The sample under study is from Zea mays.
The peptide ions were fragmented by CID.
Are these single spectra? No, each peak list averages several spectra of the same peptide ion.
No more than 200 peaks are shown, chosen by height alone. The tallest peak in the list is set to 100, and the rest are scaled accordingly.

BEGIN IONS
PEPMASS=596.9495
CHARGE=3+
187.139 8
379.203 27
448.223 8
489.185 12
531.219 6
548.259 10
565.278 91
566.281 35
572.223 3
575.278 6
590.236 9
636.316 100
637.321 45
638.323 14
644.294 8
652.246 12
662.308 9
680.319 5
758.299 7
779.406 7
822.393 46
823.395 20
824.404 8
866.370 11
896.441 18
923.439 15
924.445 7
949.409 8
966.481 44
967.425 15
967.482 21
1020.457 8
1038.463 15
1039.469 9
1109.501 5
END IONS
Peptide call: TLYSGASADTWAWGFR - 90%
PTMs: none
Theoretical neutral mass: 1787.8267 Da
Share of listed intensity explained: 77%
Peak labels: 187.139 -> a2 | 379.203 -> y3 | 548.259 -> y4-NH3 | 565.278 -> y4 | 566.281 -> y4 isotope | 575.278 -> b6-H2O | 636.316 -> y5 | 637.321 -> y5 isotope | 638.323 -> y5 2nd isotope | 662.308 -> b7-H2O | 680.319 -> b7 | 822.393 -> y6 | 823.395 -> y6 isotope | 824.404 -> y6 2nd isotope | 866.370 -> b9 | 923.439 -> y7 | 924.445 -> y7 isotope | 949.409 -> b10-H2O | 967.425 -> b10 | 1020.457 -> y8-H2O | 1038.463 -> y8 | 1039.469 -> y8 isotope | 1109.501 -> y9